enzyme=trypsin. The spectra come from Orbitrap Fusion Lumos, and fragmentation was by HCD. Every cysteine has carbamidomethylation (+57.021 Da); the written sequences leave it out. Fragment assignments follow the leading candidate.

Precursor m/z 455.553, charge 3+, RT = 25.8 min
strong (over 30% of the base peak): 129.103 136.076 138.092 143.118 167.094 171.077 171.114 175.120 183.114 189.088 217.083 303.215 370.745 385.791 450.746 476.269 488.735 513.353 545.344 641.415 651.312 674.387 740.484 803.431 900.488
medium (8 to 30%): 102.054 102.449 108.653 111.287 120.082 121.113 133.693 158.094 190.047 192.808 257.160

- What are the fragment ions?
  175.120 is y1+ +R, 303.215 is y2+ +K, 545.344 is y4+ +LQ(+0.98), 674.387 is y5+ +E, 803.431 is y6+ +E, 900.488 is y7+ +P, 450.746 is y7++, 217.083 is b2+ +SE, 158.094 is y1-NH3+, 189.088 is a2+, 102.054 is E immonium

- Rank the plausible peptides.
  SEM(+15.99)TPEELQ(+0.98)KR
Confidence: 0.98

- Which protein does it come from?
  Small nuclear ribonucleoprotein Sm D2 (SNRPD2, P62316), residues 9 to 19.

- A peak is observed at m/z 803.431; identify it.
  That peak, m/z 803.431, is y6+: the last 6 residues (EELQKR), charge 1+.